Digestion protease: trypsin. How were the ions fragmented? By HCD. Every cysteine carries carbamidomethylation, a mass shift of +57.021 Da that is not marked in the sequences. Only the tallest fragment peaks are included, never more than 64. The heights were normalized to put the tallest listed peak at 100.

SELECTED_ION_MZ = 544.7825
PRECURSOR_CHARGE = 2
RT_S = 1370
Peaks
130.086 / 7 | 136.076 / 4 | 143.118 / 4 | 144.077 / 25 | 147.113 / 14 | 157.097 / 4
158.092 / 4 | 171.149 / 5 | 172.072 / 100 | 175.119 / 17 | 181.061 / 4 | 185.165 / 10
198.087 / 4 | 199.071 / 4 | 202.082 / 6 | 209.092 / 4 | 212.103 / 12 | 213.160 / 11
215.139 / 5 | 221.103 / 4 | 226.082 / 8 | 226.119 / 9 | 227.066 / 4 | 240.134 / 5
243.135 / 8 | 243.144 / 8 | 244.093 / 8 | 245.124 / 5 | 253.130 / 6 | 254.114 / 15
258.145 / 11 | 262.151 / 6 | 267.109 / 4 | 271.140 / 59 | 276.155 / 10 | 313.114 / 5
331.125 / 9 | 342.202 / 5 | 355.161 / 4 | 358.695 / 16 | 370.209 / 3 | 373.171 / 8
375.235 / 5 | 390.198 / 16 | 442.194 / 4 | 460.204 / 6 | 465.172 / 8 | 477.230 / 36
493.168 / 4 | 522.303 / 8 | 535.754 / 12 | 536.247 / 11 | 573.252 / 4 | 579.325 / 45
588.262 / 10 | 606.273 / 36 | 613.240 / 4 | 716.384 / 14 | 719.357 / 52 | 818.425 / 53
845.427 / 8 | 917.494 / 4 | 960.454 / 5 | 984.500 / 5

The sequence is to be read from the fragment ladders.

With a charge of 2+, the precursor at m/z 544.7825 amounts to 1087.550 Da as a neutral molecule.

Beginning at water plus a proton (19.018), read the y ions from the C-terminus:
y1 147.113: +128.095 = K
y2 276.155: +129.042 = E
y3 390.198: +114.043 = N
y4 477.230: +87.032 = S
y5 606.273: +129.043 = E
y6 719.357: +113.084 = L/I
y7 818.425: +99.068 = V
y8 917.494: +99.069 = V
Between the last y ion and the whole peptide (MH+): 171.06 = a gap that may be G + N (this step gives no order)

The b series goes from the N-terminus, and its starting value is a proton (1.007):
b2 172.072: +171.065 = a gap that may be G + N (this step gives no order)
b3 271.140: +99.068 = V
b4 370.209: +99.069 = V

Result: <171.065>VVLESNEK, incomplete where a mass is shown. Mass does not tell L from I, so L stands for either.

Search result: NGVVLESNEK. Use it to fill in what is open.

171.065 Da is NG, whose residues add up to 171.064.
The peptide's calculated mass is 1087.551 Da.

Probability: 0.99
Interpreted peaks: {"147.113": "y1", "276.155": "y2", "390.198": "y3", "477.230": "y4", "606.273": "y5", "719.357": "y6", "818.425": "y7", "917.494": "y8", "172.072": "b2", "271.140": "b3", "370.209": "b4", "130.086": "y1-NH3", "258.145": "y2-H2O", "373.171": "y3-NH3", "460.204": "y4-NH3", "588.262": "y5-H2O", "253.130": "b3-H2O", "254.114": "b3-NH3", "144.077": "a2", "243.144": "a3", "157.097": "int(GV)", "185.165": "int(VL-CO)", "202.082": "int(SN)", "213.160": "int(VL)", "215.139": "int(LE-CO)", "226.082": "int(NE-H2O)", "243.135": "int(LE)", "244.093": "int(NE)", "313.114": "int(ESN-H2O)", "331.125": "int(ESN)", "342.202": "int(VLE)"}